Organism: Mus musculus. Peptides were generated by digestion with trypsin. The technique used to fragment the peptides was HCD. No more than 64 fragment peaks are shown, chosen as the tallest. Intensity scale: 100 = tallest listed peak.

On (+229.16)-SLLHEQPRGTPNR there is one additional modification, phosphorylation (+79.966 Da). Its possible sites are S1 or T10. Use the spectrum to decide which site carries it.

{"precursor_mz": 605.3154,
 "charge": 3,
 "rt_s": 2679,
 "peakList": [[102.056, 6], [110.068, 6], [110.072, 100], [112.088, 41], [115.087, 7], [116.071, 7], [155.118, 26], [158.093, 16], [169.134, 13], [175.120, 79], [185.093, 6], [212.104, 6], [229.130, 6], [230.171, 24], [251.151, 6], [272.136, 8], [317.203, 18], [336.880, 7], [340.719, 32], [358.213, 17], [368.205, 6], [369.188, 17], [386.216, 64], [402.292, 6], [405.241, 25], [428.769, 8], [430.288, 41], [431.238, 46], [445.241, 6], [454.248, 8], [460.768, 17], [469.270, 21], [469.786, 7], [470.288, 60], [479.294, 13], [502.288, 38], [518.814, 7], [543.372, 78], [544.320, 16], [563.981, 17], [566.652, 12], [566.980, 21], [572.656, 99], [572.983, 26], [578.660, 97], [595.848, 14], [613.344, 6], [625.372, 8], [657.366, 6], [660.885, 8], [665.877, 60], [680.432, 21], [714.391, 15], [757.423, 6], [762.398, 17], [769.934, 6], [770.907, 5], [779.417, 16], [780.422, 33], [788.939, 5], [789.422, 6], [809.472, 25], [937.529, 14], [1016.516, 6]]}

Agreement with b4 2+ at 340.719, b2 at 430.288 and b3 at 543.372 is found for T10 but not for S1. The site is T10, and the peptide is written (+229.16)-SLLHEQPRGT(+79.97)PNR.

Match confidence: near certain, 99%
Assignments: imm E = 102.056, imm H = 110.072, imm R-NH3 = 112.088, y1-NH3 = 158.093, y1 = 175.120, int(PN) = 212.104, whole tag = 230.171, int(LH) = 251.151, y2-NH3 = 272.136, b1 = 317.203, b4 2+ = 340.719, y3-H2O = 368.205, y3-NH3 = 369.188, y3 = 386.216, a2 = 402.292, b5 2+ = 405.241, b2 = 430.288, y8-H3PO4 2+ = 454.248, b6 2+ = 469.270, b3 = 543.372, precursor-H3PO4 3+ = 572.656, b8 2+ = 595.848, b10-H3PO4 2+ = 665.877, b4 = 680.432, b5 = 809.472, b6 = 937.529